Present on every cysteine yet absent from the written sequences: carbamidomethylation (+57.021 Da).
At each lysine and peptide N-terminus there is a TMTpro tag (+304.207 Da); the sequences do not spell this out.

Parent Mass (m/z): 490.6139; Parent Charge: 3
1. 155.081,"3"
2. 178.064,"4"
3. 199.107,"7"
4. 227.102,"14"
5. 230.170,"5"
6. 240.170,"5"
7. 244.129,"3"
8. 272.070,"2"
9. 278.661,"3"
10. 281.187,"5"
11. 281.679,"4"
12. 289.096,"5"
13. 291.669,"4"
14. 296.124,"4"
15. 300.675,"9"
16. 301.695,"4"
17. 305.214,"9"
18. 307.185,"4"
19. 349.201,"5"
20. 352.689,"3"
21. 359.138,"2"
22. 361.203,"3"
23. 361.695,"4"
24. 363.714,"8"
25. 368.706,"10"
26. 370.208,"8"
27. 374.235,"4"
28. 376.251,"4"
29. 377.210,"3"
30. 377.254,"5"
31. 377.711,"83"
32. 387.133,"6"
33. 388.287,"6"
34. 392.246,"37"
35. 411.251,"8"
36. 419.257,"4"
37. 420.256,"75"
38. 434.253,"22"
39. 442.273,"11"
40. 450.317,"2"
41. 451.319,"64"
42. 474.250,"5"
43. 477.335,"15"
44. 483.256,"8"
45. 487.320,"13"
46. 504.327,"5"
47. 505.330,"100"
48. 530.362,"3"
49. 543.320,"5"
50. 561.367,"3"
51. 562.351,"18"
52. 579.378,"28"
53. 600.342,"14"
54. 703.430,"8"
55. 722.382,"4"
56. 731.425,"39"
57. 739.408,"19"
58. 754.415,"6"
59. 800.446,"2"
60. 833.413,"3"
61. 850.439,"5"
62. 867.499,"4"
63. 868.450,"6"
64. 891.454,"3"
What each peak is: 505.330 = b2, 451.319 = y1, 731.425 = b4, 392.246 = b1, 579.378 = y2, 739.408 = y3, 562.351 = y2-NH3, 477.335 = a2, 227.102 = internal PE, 487.320 = b2-H2O, 305.214 = cleaved tag, 370.208 = y3^2, 703.430 = a4, 483.256 = y5^2, 199.107 = internal PE-CO, 868.450 = y4, 387.133 = internal PEC, 289.096 = internal CQ, 850.439 = y4-H2O, 474.250 = y5-H2O^2, 281.679 = y2-NH3^2, 722.382 = y3-NH3, 361.695 = y3-NH3^2, 891.454 = b5, 561.367 = y2-H2O
Peptide: SIPECQK - 0.99
PTMs: only the fixed ones
Calculated mass: 1468.8205 Da
Matched intensity: 55%
Bonds covered: 6 of 6
From protein: Citrate synthase, mitochondrial (CS, O75390)

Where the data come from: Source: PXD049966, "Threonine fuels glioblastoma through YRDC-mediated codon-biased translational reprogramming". This one is from Homo sapiens. Proteins were subjected to digestion with trypsin. These are HCD spectra acquired on Orbitrap Fusion Lumos.